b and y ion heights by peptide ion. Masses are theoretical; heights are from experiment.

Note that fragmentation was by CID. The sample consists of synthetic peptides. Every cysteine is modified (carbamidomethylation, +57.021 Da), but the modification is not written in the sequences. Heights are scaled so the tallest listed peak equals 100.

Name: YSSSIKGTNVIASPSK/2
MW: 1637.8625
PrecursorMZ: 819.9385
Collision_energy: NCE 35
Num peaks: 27
331.198 20 y3
418.230 14 y4
425.167 2 b4
489.267 11 y5
538.251 4 b5
551.317 9 y11++
602.351 14 y6
607.859 1 y12++
651.375 5 y13++
666.346 2 b6
694.891 18 y14++
701.419 4 y7
723.367 4 b7
738.407 12 y15++
746.886 2 b15++
916.510 10 y9
938.458 3 b9
973.531 100 y10
1037.526 11 b10
1101.626 57 y11
1150.610 11 b11
1214.710 8 y12
1221.647 14 b12
1301.742 3 y13
1308.679 19 b13
1388.774 3 y14
1492.764 2 b15

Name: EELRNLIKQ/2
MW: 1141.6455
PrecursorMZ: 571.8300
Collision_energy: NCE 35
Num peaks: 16
259.092 2 b2
275.171 23 y2
378.206 2 b6++
388.255 4 y3
434.748 3 b7++
442.787 26 y7++
498.795 5 b8++
507.309 17 y8++
528.278 4 b4
615.382 2 y5
642.321 2 b5
755.405 16 b6
771.484 2 y6
868.489 100 b7
884.568 2 y7
996.584 42 b8

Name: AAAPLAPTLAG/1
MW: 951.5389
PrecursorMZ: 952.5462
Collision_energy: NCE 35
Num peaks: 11
424.255 4 b5
458.261 43 y5
495.293 17 b6
529.298 12 y6
592.345 1 b7
693.393 6 b8
739.435 75 y8
806.477 100 b9
810.472 23 y9
877.514 98 b10
881.509 2 y10

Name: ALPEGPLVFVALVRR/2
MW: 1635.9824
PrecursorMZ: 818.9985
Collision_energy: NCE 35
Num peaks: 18
430.288 1 y3
543.373 2 y4
565.298 5 b6
585.380 5 y10++
614.410 100 y5
678.382 2 b7
713.478 4 y6
726.938 93 y13++
731.943 1 b14++
777.451 3 b8
783.480 5 y14++
860.547 7 y7
959.615 3 y8
1023.587 2 b10
1169.752 3 y10
1226.773 2 y11
1452.869 2 y13
1462.878 9 b14

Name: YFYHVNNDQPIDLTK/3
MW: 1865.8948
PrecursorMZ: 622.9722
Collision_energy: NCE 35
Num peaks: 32
248.160 1 y2
311.139 6 b2
343.708 25 y6++
361.245 4 y3
407.737 2 y7++
412.690 3 b6++
465.251 2 y8++
469.711 3 b7++
474.202 1 b3
476.271 6 y4
522.272 6 y9++
527.225 37 b8++
579.293 6 y10++
589.356 7 y5
591.254 80 b9++
611.261 38 b4
639.781 3 b10++
686.408 100 y6
696.323 3 b11++
697.357 2 y12++
710.330 4 b5
753.836 4 b12++
778.889 25 y13++
810.378 2 b13++
814.467 11 y7
824.373 4 b6
852.423 5 y14++
860.902 3 b14++
929.494 2 y8
938.416 3 b7
1053.443 5 b8
1181.501 8 b9

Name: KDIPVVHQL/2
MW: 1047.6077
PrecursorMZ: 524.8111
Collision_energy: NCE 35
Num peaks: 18
244.129 32 b2
248.648 3 y4++
260.160 2 y2
277.171 2 b5++
326.705 2 b6++
357.213 15 b3
395.235 15 b7++
397.219 3 y3
403.250 22 y7++
454.266 2 b4
459.264 100 b8++
460.764 3 y8++
496.288 8 y4
692.409 5 y6
789.462 7 b7
805.493 28 y7
917.520 5 b8
920.520 5 y8